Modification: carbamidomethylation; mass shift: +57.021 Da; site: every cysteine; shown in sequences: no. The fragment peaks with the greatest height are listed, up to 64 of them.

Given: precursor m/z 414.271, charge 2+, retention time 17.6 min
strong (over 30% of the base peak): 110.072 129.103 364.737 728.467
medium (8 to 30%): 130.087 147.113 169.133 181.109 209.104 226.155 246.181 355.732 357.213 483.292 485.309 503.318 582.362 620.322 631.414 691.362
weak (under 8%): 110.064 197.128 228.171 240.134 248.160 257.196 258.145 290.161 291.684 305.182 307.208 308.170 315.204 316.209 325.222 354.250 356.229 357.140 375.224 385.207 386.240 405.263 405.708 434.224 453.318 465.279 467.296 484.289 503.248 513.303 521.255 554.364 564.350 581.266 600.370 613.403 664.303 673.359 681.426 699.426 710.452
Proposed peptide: VPKKEVK
Estimated confidence: almost certain
Formula: C38H70N10O10
Calculated mass: 826.5276 Da
Explained intensity: 77%
Backbone bonds with an ion: 6 of 6
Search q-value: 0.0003
Protein: OCIA domain-containing protein 1 (OCIAD1, Q9NX40)
Protein positions: 229-235
Protein's organism: Homo sapiens
Observed mass: 826.527 Da
Order taken from the database: none
Fragment assignments:
129.10	y1-H2O
130.09	y1-NH3
147.11	y1
169.13	a2
197.13	b2
226.16	int. PK
228.17	y2-H2O
240.13	int. KE-H2O
246.18	y2
257.20	int. KK
258.15	int. KE
291.68	b5 2+
316.21	y5 2+
325.22	b3
354.25	int. PKK
355.73	y6-H2O 2+
357.21	y3-H2O
364.74	y6 2+
375.22	y3
386.24	int. KKE
405.26	p-H2O 2+
453.32	b4
483.29	int. PKKE
485.31	y4-H2O
503.32	y4
554.36	a5
564.35	b5-H2O
582.36	b5
613.40	y5-H2O
631.41	y5
681.43	b6
710.45	y6-H2O
728.47	y6

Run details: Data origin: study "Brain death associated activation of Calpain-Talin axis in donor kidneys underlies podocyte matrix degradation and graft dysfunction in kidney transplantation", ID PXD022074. The sample was prepared from Homo sapiens. The sample: run type: fraction series; material: kidney cortex biopsy, pooled; fraction: gel slice 17. The peptides come from proteins digested with trypsin. The spectra were recorded on Q Exactive HF.